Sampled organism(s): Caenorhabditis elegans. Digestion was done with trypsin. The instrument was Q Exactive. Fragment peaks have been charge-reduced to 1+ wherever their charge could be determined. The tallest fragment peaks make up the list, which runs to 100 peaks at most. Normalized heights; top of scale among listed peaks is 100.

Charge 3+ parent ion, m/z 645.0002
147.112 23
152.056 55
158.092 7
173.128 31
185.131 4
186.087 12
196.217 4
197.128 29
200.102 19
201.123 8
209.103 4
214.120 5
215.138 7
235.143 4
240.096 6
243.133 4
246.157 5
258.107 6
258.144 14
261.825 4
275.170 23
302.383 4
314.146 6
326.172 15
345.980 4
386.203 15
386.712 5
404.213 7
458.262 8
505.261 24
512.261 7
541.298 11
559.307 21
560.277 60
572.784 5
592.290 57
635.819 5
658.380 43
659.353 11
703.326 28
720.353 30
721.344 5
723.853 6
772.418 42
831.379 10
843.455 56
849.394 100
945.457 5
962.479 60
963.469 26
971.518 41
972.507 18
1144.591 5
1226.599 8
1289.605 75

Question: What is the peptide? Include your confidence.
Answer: KSEITVNAQLEQSTEQK
Certainty: 0.99

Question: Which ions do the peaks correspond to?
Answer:
- 147.112: y1
- 275.170: y2
- 404.213: y3
- 505.261: y4
- 592.290: y5
- 720.353: y6
- 849.394: y7
- 962.479: y8
- 458.262: b4
- 559.307: b5
- 658.380: b6
- 772.418: b7
- 386.712: b7++
- 843.455: b8
- 971.518: b9
- 258.144: y2-NH3
- 386.203: y3-H2O
- 703.326: y6-NH3
- 831.379: y7-H2O
- 945.457: y8-NH3
- 541.298: b5-H2O
- 158.092: int(NA-CO)
- 173.128: int(TV-CO)
- 186.087: int(NA)
- 197.128: int(IT-H2O)
- 200.102: int(AQ)
- 201.123: int(TV)
- 214.120: int(VN)
- 215.138: int(IT)
- 240.096: int(EQ-H2O)
- 243.133: int(EI)
- 258.107: int(EQ)
- 314.146: int(NAQ)

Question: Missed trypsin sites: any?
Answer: The count is 1, after K1.

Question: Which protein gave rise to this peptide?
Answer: Vitellogenin-5 (vit-5, P06125), residues 1164 to 1180.

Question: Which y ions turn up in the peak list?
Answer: y1, y2, y3, y4, y5, y6, y7 and y8.